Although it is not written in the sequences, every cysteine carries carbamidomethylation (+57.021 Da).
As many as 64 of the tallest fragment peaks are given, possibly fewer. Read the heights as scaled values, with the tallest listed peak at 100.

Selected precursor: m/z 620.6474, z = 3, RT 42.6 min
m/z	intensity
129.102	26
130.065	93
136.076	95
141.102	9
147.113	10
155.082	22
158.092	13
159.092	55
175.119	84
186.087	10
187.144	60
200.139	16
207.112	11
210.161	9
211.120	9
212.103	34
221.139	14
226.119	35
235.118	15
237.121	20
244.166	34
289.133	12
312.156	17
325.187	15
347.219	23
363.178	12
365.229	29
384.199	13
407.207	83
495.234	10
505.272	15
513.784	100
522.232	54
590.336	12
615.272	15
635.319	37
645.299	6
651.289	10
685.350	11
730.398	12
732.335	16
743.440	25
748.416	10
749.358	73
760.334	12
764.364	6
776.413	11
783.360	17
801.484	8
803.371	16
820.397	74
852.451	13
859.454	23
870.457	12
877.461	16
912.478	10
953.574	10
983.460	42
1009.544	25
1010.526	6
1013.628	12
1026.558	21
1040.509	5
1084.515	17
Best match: KVHPGAWTYANIDTMR
Assignment confidence: 99%
Monoisotopic mass: 1858.9148 Da
Mass error: +3.0 ppm
Share of listed intensity explained: 54%
Cleavages seen: 10 of 15
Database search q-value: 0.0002
Source protein: Leucine--tRNA ligase (leuS, A0A1I7NSD5)
Residues: 95-110
Measured neutral mass: 1858.920 Da
Residues the ladder does not order: K1-H3, P4-A6, T14-M15
Identified fragments: 136.076 immonium Y; 155.082 internal PG; 158.092 y1-17; 159.092 immonium W; 175.119 y1; 186.087 internal AN; 210.161 b2-18; 226.119 internal PGA; 235.118 internal HP; 289.133 y2-17; 347.219 b3-18; 363.178 internal HPGA; 365.229 b3; 407.207 y3; 522.232 y4; 590.336 b6; 635.319 y5; 732.335 y6-17; 749.358 y6; 776.413 b7; 803.371 y7-17; 820.397 y7; 859.454 b8-18; 877.461 b8; 983.460 y8; 1084.515 y9

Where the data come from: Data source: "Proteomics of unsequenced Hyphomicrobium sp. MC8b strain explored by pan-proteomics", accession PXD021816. The sample derives from Hyphomicrobium sp. MC8b. Sample details: strain: MC8b; material: cells; medium: mineral minimal medium; time: exponential phase; genome: PRJEB40967. Proteins were cut into peptides with trypsin. Source instrument: Q Exactive HF.